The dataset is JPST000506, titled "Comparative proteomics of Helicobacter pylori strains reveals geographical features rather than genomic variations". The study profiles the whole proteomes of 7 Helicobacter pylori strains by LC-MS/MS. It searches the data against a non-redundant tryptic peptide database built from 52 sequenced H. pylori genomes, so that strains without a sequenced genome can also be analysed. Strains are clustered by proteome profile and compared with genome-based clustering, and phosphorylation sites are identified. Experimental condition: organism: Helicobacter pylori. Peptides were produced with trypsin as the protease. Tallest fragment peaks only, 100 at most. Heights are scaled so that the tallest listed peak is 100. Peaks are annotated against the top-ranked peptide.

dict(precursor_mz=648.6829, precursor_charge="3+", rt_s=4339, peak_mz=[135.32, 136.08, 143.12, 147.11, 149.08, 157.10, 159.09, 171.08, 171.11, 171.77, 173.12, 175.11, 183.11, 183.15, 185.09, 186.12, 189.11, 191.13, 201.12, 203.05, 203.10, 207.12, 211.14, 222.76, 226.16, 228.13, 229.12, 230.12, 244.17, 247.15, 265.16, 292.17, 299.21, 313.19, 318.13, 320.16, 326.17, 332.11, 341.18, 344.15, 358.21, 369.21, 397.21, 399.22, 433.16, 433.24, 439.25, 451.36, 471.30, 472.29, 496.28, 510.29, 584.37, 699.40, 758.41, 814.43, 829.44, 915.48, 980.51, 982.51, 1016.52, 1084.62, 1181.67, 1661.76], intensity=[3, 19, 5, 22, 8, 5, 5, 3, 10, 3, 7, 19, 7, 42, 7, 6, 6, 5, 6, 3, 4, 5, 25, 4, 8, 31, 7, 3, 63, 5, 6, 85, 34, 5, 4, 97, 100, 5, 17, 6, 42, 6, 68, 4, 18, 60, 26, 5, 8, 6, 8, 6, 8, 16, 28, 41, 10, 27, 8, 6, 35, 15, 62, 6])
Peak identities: 147.11 -> y1+ +K; 244.17 -> y2+ +P; 358.21 -> y3+ +N; 471.30 -> y4+ +L; 584.37 -> y5+ +I; 699.40 -> y6+ +D; 814.43 -> y7+ +D; 915.48 -> y8+ +T; 1016.52 -> y9+ +T; 157.10 -> b1+ +(cam)-V; 320.16 -> b2+ +Y; 433.24 -> b3+ +L; 758.41 -> b6+ +PID; 829.44 -> b7+ +A; 226.16 -> y2-H2O+; 341.18 -> y3-NH3+; 292.17 -> a2+; 143.12 -> internal AV-CO; 171.11 -> internal AV; 175.11 -> internal TT-CO; 183.11 -> internal VT-H2O; 183.15 -> internal LP-CO; 185.09 -> internal TT-H2O; 201.12 -> internal VT; 203.10 -> internal TT; 211.14 -> internal LP; 228.13 -> internal LN; 229.12 -> internal ID; 318.13 -> internal TTD; 326.17 -> internal PID; 332.11 -> internal TDD; 344.15 -> internal DDI; 397.21 -> internal PIDA; 399.22 -> internal IDAV; 433.16 -> internal TTDD; 439.25 -> internal LPID; 496.28 -> internal PIDAV; 136.08 -> imm. Y
Sequence: (cam)-VYLPIDAVTTDDILNPK (confidence 90%)
PTMs: carbamidomethylation on the N-terminus
Backbone bonds with an ion: 14 of 16
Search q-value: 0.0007
Protein: Phosphoglycerate kinase (pgk, P56154)
Species: Helicobacter pylori